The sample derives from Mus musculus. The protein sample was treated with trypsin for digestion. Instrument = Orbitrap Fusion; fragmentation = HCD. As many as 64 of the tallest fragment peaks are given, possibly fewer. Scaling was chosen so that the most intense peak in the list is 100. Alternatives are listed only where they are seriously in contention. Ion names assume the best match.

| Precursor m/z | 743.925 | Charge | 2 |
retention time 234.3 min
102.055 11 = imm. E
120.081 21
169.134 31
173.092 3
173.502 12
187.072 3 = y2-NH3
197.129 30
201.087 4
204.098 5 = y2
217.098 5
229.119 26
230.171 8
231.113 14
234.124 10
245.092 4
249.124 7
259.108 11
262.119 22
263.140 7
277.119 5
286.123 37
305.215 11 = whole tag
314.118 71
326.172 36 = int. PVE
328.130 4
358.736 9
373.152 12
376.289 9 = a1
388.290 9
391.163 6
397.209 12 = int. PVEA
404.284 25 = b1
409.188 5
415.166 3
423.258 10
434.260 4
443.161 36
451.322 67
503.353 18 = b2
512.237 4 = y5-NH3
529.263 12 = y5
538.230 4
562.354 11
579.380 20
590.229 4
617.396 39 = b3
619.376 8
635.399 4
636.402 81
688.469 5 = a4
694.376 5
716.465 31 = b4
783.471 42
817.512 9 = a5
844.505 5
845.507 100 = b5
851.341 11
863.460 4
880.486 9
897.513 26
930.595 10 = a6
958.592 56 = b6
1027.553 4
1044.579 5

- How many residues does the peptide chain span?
  Number of residues: 11.

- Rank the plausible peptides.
  (tmtpro)-VVNVELPVEAN (99%)

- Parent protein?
  Heat shock protein 105 kDa (Hsph1, Q61699), residues 592 to 602.

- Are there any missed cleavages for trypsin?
  No, none.

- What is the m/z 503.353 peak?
  The ion b2 accounts for m/z 503.353: the first 2 residues (VV), charge 1+.